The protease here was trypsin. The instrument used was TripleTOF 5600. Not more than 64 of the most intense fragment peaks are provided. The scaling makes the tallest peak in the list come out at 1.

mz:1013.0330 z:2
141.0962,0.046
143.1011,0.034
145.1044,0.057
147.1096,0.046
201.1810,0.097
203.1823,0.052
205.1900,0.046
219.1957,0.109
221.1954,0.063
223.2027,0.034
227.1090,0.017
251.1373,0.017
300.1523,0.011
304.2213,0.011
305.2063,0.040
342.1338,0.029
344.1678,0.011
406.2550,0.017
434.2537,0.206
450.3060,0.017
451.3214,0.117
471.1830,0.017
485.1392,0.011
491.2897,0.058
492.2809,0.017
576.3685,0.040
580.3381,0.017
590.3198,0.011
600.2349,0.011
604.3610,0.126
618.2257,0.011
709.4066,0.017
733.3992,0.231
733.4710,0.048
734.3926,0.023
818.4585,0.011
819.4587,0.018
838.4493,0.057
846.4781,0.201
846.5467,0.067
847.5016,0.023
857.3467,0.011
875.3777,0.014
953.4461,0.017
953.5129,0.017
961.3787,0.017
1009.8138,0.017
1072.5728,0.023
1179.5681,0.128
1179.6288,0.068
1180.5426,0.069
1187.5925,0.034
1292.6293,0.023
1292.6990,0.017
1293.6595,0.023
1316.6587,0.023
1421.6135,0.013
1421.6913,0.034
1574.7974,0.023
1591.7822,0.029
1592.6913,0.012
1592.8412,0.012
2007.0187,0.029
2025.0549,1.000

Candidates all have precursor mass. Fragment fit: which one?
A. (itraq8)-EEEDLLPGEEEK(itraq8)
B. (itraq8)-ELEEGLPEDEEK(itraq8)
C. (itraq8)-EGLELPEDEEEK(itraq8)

C
Count of matched b and y ions: 7 for A, 6 for B and 14 for C.

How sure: 99%
Fragment assignments:
precursor 2025.0549
b_4 733.3992
b_1 434.2537
b_5 846.4781
y_7 1179.5681
b_3 604.3610
y_1 451.3214
y_4 838.4493
a_3 576.3685
b_8 1187.5925
y_9 1421.6913
y_11 1591.7822
b_7 1072.5728
y_8 1292.6293
b_9 1316.6587
y_11-NH3 1574.7974
a_1 406.2550
y_3 709.4066
int. GLE 300.1523